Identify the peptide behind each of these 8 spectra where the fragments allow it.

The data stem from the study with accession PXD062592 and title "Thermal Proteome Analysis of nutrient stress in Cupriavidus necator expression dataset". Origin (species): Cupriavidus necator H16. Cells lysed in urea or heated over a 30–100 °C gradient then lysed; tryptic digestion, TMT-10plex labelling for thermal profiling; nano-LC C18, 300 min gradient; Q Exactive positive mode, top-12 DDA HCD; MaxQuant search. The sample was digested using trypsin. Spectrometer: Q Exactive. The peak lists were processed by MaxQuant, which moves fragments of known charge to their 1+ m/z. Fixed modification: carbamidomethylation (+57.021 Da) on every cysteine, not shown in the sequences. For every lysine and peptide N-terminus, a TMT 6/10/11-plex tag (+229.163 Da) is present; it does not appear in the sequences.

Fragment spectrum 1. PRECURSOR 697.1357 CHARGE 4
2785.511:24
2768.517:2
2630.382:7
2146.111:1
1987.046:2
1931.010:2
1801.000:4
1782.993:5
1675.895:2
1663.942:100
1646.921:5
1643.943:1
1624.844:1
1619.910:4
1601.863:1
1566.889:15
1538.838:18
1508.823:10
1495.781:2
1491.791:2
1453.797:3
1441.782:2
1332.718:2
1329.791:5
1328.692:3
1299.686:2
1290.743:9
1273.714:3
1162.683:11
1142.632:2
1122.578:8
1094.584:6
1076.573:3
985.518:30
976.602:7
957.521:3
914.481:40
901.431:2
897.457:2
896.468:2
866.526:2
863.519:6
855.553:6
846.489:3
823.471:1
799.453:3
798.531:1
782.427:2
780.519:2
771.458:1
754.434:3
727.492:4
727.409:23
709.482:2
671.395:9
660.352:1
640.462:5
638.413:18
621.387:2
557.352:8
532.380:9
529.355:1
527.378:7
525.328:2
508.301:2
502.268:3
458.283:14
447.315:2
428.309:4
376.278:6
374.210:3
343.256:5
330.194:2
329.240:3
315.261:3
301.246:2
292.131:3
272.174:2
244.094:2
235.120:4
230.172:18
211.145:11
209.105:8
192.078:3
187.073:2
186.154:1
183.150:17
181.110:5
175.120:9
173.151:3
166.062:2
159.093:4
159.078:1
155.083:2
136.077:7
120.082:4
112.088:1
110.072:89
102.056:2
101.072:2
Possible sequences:
1) IDVNGADAHPLYQWLTTEKR, 0.90
Precursor mass error: +6.2 ppm
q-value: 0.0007
Protein's organism: Cupriavidus necator
Neutral mass: 2784.514 Da
Explained peaks:
1663.942 → y11
110.072 → H immonium
914.481 → b7
985.518 → b8
2785.511 → precursor
727.409 → y9^2
230.172 → tag ion
183.150 → int(PL-CO)
1566.889 → y10
458.283 → b2
211.145 → int(PL)
1162.683 → y7
671.395 → b4
1290.743 → y8
532.380 → y2
175.120 → y1
1122.578 → b9
557.352 → b3
209.105 → int(AH)
136.077 → Y immonium
976.602 → y6
1094.584 → a9
863.519 → y5
181.110 → int(AH-CO)
343.256 → b1
1646.921 → y11-NH3
1782.993 → y12-H2O
1801.000 → y12
235.120 → int(HP)
159.093 → W immonium
799.453 → b6
502.268 → int(PLYQ)
315.261 → a1
846.489 → y5-NH3
1273.714 → y8-NH3
374.210 → int(PLY)
957.521 → a8
292.131 → int(YQ)
1453.797 → y9
1332.718 → b11
782.427 → b6-NH3
244.094 → int(GAD)
896.468 → b7-H2O
102.056 → E immonium
101.072 → Q immonium
897.457 → b7-NH3
1495.781 → b12
187.073 → int(AD)
112.088 → R-NH3 immonium
823.471 → y11-H2O^2
159.078 → int(AD-CO)
529.355 → a3
771.458 → a6

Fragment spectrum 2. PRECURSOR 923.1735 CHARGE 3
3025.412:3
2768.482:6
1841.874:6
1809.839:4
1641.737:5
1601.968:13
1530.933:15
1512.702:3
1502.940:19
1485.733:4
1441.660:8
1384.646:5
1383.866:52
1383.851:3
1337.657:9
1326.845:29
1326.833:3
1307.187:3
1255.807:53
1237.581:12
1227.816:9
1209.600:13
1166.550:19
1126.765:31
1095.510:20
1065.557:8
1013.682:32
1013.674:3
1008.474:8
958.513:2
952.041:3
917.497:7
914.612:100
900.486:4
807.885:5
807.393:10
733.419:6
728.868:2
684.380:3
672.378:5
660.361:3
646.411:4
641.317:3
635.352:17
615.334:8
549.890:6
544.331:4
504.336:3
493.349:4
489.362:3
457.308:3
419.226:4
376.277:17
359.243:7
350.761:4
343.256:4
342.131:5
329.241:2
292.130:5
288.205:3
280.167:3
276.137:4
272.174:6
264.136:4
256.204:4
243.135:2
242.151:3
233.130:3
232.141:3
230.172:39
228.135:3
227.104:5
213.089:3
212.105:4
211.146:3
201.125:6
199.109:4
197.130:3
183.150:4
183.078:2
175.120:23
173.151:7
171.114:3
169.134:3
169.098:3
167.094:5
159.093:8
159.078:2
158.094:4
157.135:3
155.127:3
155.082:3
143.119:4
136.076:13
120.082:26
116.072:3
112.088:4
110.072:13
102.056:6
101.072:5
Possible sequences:
1) LKVDVIEAGFAASSNGDFEAIR, 0.99
Precursor mass error: +1.0 ppm
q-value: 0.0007
Protein's organism: Cupriavidus necator
Neutral mass: 2766.499 Da
Explained peaks:
914.612 → b4
1255.807 → b7
1383.866 → b9
230.172 → tag ion
1126.765 → b6
1326.845 → b8
120.082 → F immonium
175.120 → y1
1095.510 → y10
1166.550 → y11
1502.940 → a10
635.352 → y5
1530.933 → b10
1601.968 → b11
1237.581 → y12
807.393 → y7
1227.816 → a7
1008.474 → y9
1441.660 → y14
917.497 → precursor-NH3^3
359.243 → y3
102.056 → E immonium
1641.737 → y16
1384.646 → y13
112.088 → R-NH3 immonium
343.256 → b1
350.761 → b2^2
276.137 → int(AGF)
158.094 → y1-NH3
288.205 → y2
1013.674 → b5
1512.702 → y15
243.135 → int(IE)
159.078 → int(AS)

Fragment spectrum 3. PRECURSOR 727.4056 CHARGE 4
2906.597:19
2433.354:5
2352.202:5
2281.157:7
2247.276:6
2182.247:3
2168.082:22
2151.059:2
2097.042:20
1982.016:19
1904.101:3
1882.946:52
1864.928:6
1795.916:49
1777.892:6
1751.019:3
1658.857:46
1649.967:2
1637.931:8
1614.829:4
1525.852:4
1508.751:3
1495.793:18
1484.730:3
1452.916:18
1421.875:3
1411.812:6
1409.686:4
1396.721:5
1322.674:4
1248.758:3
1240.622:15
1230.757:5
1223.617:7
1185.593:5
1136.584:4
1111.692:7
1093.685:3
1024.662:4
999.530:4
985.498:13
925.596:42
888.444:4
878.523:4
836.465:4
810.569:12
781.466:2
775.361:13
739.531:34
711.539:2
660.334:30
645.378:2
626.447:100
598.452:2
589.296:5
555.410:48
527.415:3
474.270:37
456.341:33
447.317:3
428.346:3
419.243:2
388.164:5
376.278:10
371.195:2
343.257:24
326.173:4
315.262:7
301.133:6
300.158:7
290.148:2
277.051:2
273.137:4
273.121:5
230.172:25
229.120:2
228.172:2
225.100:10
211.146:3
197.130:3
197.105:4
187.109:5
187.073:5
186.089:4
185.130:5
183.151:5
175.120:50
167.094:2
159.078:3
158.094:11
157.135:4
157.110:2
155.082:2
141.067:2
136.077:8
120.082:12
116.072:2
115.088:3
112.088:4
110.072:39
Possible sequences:
1) LIVAIADVSHYVRPGTPLDADALDR, 0.99
Precursor mass error: +2.4 ppm
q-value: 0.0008
Neutral mass: 2905.593 Da
Explained peaks:
626.447 → b4
1882.946 → y17
175.120 → y1
1795.916 → y16
555.410 → b3
1658.857 → y15
925.596 → b7
110.072 → H immonium
474.270 → y4
739.531 → b5
456.341 → b2
660.334 → y6
230.172 → tag ion
343.257 → b1
2168.082 → y20
2097.042 → y19
2906.597 → precursor
1982.016 → y18
1495.793 → y14
1240.622 → y12
775.361 → y7
985.498 → y9
810.569 → b6
158.094 → y1-NH3
225.100 → int(SH)
136.077 → Y immonium
315.262 → a1
1111.692 → b9
2281.157 → y21
300.158 → int(IAD)
1777.892 → y16-H2O
2247.276 → b19
1411.812 → b11
301.133 → int(HY)
1864.928 → y17-H2O
2352.202 → y22
185.130 → int(AI)
388.164 → int(SHY)
187.109 → int(VS)
273.121 → y2-NH3
183.151 → int(PL-CO)
2433.354 → b21
589.296 → y5
187.073 → int(AD)
1396.721 → y13
197.105 → int(SH-CO)
157.135 → int(AI-CO)
112.088 → R-NH3 immonium
1024.662 → b8
888.444 → y8
273.137 → int(HY-CO)
326.173 → int(PLD)
428.346 → a2
1904.101 → b16-H2O
1093.685 → b9-H2O
159.078 → int(GT)
211.146 → int(PL)
1248.758 → b10
527.415 → a3
371.195 → int(AIAD)
141.067 → int(GT-H2O)
1649.967 → b13-NH3
229.120 → int(LD)
419.243 → int(YVR)
711.539 → a5
157.110 → y1-H2O
155.082 → int(PG)
290.148 → y2
598.452 → a4
2151.059 → y20-NH3

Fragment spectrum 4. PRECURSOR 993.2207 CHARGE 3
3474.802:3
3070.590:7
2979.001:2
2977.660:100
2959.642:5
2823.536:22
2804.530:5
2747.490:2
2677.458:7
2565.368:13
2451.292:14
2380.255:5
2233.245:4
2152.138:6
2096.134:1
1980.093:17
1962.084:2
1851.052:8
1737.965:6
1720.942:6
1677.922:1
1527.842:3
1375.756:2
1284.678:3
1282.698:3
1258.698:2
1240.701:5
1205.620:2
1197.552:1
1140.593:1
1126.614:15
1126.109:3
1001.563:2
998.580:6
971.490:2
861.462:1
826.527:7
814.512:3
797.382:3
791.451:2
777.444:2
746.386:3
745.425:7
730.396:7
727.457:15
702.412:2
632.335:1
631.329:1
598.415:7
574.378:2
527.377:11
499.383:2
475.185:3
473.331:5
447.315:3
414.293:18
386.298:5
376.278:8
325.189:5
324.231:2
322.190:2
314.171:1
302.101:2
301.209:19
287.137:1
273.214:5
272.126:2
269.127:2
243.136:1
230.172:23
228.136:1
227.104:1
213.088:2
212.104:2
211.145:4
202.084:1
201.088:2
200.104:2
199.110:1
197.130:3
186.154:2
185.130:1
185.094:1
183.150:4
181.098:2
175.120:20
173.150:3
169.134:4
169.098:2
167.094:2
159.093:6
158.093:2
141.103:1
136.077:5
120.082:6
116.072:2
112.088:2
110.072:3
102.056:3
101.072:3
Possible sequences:
1) AIIAEVGDEIPVQLGGGIRDLNTIER, 0.99
Precursor mass error: -1.5 ppm
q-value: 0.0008
Protein's organism: Cupriavidus necator
Neutral mass: 2976.640 Da
Explained peaks:
2977.660 → precursor
230.172 → tag ion
175.120 → y1
301.209 → b1
414.293 → b2
1980.093 → y18
727.457 → b5
2451.292 → y23
527.377 → b3
1851.052 → y17
2677.458 → y25
598.415 → b4
745.425 → y6
826.527 → b6
1737.965 → y16
998.580 → b8
2152.138 → y20
1720.942 → y16-NH3
273.214 → a1
325.189 → int(PVQ)
2380.255 → y22
1240.701 → b10
386.298 → a2
2233.245 → b20
1126.109 → y21^2
102.056 → E immonium
101.072 → Q immonium
1282.698 → y24^2
158.093 → y1-NH3
112.088 → R-NH3 immonium
499.383 → a3
302.101 → int(GDE)
272.126 → int(VGD)
228.136 → int(LGG)
287.137 → y2-NH3
314.171 → int(IAE)
632.335 → y5

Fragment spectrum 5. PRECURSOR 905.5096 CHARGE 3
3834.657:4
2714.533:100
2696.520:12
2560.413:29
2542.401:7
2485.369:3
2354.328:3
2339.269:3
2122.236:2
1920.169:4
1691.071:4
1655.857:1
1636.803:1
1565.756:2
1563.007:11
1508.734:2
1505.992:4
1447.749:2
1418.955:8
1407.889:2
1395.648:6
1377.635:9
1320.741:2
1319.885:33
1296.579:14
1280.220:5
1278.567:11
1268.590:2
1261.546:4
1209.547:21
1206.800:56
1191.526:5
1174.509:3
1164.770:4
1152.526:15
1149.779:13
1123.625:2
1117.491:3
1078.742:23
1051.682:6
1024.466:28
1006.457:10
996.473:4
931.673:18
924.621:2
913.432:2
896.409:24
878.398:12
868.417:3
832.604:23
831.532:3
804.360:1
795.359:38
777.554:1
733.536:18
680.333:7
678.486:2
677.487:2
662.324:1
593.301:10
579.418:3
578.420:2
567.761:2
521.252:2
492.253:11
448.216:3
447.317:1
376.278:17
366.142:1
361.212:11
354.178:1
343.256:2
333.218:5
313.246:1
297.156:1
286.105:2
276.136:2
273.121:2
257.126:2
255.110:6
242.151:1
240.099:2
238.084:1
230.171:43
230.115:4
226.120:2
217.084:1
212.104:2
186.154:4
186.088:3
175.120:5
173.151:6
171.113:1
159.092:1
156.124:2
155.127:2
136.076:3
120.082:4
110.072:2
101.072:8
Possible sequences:
1) MMTSDTQQGSVIGAFVVKK, 0.99
Precursor mass error: -1.7 ppm
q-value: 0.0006
Protein's organism: Cupriavidus necator
Neutral mass: 2713.507 Da
Explained peaks:
2714.533 → precursor
1206.800 → y7
230.171 → tag ion
795.359 → b5
1319.885 → y8
1024.466 → b7
896.409 → b6
832.604 → y3
1078.742 → y5
1209.547 → b9
733.536 → y2
931.673 → y4
376.278 → y1
1152.526 → b8
1296.579 → b10
1149.779 → y6
878.398 → b6-H2O
361.212 → b1
1278.567 → b10-H2O
492.253 → b2
1563.007 → y11
1006.457 → b7-H2O
593.301 → b3
1377.635 → b11-H2O
101.072 → Q immonium
1418.955 → y9
680.333 → b4
1395.648 → b11
255.110 → int(QGS-H2O)
333.218 → a1
1691.071 → y12
1920.169 → y14
120.082 → F immonium
1505.992 → y10
996.473 → a7
230.115 → int(TQ)
2339.269 → b18
186.088 → int(QG)
868.417 → a6
2354.328 → y18
1508.734 → b12
273.121 → int(QGS)
212.104 → int(TQ-H2O)
2122.236 → y16
257.126 → int(QQ)
276.136 → int(GAF)
1268.590 → a10
1565.756 → b13
662.324 → b4-H2O
171.113 → int(IG)
1636.803 → b14
242.151 → int(IGA)
217.084 → int(DT)

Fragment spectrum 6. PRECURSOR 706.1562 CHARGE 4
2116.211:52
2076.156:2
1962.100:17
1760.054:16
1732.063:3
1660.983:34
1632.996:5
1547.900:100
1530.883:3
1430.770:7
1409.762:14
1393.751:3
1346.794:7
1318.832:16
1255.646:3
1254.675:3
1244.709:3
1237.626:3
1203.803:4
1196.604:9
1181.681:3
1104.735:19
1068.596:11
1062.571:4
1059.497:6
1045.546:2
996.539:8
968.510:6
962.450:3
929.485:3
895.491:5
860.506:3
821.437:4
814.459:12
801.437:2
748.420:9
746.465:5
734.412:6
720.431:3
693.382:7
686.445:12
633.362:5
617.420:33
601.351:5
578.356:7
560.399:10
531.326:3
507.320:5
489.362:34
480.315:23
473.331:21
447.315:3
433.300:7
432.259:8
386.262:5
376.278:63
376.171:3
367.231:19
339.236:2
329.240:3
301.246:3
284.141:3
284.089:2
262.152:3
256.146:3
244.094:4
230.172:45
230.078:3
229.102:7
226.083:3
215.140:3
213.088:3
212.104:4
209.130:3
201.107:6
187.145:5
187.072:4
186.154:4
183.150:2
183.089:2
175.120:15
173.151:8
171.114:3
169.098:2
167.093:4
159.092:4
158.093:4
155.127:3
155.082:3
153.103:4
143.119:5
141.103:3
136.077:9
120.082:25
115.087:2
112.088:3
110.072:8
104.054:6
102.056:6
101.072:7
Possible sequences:
1) HLPGIKVDNDLVSDNEGALK, 0.99
Precursor mass error: +0.1 ppm
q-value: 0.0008
Protein's organism: Cupriavidus necator
Neutral mass: 2820.596 Da
Explained peaks:
1547.900 → b10
376.278 → y1
230.172 → tag ion
1660.983 → b11
489.362 → y2
617.420 → y4
480.315 → b2
1104.735 → b6
367.231 → b1
1962.100 → b14
1760.054 → b12
1318.832 → b8
560.399 → y3
110.072 → H immonium
102.056 → E immonium
143.119 → int(GI-CO)
746.465 → y5
1632.996 → a11
1203.803 → b7
244.094 → int(NE)
1062.571 → y8
187.072 → int(EG)
155.082 → int(PG)
230.078 → int(DN)
171.114 → int(GI)
226.083 → int(NE-H2O)
1732.063 → a12
1530.883 → b10-NH3
860.506 → y6
339.236 → a1
1045.546 → y8-NH3
2076.156 → b15

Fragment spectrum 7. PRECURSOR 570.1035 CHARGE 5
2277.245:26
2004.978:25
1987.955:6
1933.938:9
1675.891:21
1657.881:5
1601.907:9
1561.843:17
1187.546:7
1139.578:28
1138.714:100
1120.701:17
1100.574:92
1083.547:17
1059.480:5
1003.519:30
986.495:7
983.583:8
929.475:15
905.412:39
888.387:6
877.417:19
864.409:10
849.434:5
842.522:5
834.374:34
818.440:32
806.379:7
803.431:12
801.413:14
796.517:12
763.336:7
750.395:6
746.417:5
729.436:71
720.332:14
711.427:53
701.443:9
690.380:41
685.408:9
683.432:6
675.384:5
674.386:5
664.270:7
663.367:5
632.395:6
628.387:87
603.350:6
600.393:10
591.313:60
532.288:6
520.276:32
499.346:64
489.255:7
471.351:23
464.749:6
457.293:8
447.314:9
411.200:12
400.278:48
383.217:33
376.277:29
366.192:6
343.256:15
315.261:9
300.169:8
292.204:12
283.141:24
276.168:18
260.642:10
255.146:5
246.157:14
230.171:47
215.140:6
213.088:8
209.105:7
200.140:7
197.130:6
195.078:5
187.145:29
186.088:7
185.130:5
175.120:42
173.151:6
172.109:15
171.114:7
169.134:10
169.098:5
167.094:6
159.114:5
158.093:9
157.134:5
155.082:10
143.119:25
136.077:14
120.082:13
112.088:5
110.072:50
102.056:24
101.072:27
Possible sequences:
1) LGVETIAVDRYDNAPGQQVAHHAR, 0.99
Precursor mass error: +0.9 ppm
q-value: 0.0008
Protein's organism: Cupriavidus necator
Neutral mass: 2845.481 Da
Explained peaks:
1100.574 → y10
628.387 → b4
729.436 → b5
499.346 → b3
591.313 → y5
711.427 → b5-H2O
110.072 → H immonium
400.278 → b2
230.171 → tag ion
175.120 → y1
690.380 → y6
383.217 → y3
520.276 → y4
818.440 → y7
1003.519 → y9
187.145 → int(TI-CO)
101.072 → Q immonium
143.119 → int(AV-CO)
2004.978 → y18
283.141 → int(NAP)
102.056 → E immonium
471.351 → a3
1675.891 → b13
1561.843 → b12
1083.547 → y10-NH3
929.475 → y8-NH3
343.256 → b1
246.157 → y2
801.413 → y7-NH3
136.077 → Y immonium
411.200 → int(PGQQ)
155.082 → int(PG)
260.642 → y4^2
600.393 → a4
1933.938 → y17
158.093 → y1-NH3
701.443 → a5
315.261 → a1
986.495 → y9-NH3
209.105 → int(AH)
186.088 → int(NA)
171.114 → int(AV)
1987.955 → y18-NH3
215.140 → int(TI)
366.192 → y3-NH3
197.130 → int(TI-H2O)
1657.881 → b13-H2O
112.088 → R-NH3 immonium
157.134 → int(IA-CO)
185.130 → int(IA)
842.522 → b6
169.098 → int(AP)

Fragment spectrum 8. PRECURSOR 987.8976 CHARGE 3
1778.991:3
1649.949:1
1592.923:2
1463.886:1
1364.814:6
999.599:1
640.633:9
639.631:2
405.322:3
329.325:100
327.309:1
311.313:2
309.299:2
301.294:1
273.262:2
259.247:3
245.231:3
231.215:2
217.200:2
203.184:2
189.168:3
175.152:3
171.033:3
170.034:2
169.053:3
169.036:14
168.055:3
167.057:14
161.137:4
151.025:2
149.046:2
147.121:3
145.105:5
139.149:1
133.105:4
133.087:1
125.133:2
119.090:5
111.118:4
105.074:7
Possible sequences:
1) AGRPLLIVAEDVEGEALATLVVNNIR, 0.60
Neutral mass: 2960.671 Da
Explained peaks:
1364.814 → b11
1778.991 → b15
1592.923 → b13
1649.949 → b14
1463.886 → b12
999.599 → y9